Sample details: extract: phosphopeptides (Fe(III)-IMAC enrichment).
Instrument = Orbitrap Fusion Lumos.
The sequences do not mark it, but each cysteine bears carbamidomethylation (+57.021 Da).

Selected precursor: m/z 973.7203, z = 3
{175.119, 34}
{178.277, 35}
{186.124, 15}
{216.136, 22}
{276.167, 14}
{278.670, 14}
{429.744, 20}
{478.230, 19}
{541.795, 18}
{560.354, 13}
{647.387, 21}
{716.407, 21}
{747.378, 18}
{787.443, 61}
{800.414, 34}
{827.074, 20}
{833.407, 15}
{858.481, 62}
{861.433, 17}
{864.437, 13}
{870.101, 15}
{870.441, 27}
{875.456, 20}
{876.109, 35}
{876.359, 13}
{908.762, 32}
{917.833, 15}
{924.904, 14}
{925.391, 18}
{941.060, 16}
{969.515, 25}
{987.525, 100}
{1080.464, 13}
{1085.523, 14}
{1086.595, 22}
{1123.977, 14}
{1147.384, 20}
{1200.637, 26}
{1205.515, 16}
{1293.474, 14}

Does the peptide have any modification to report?
Yes. What should be reported: phosphorylation on S5 and phosphorylation on S19.

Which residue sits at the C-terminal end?
Arginine, symbol R.

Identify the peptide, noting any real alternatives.
SKFDS[+79.9663]DEEEEDTENVEAAS[+79.9663]SGKVTR
Estimated confidence: probable
Other contenders: SKFDS[+79.9663]DEEEEDTENVEAASS[+79.9663]GKVTR (unlikely)
Localization is not certain.

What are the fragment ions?
y1	175.119
int GK	186.124
b2	216.136
y2	276.167
y9-H3PO4²⁺	429.744
b4	478.230
y5	560.354
y6	647.387
y7-H3PO4	716.407
y8-H3PO4	787.443
y9-H3PO4	858.481
b15²⁺	917.833
p-H3PO4³⁺	941.060
y10-H3PO4	987.525
y19²⁺	1080.464
y11-H3PO4	1086.595
b9	1147.384
y12-H3PO4	1200.637
b11-H3PO4	1293.474

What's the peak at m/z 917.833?
The peak at m/z 917.833 belongs to b15²⁺, i.e. the first 15 residues (SKFDSDEEEEDTENV), charge 2+.

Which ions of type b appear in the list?
b2, b4, b9 and b15.

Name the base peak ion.
What appears at m/z 987.525 is y10-H3PO4, namely the last 10 residues (EAASSGKVTR), charge 1+ after loss of phosphoric acid.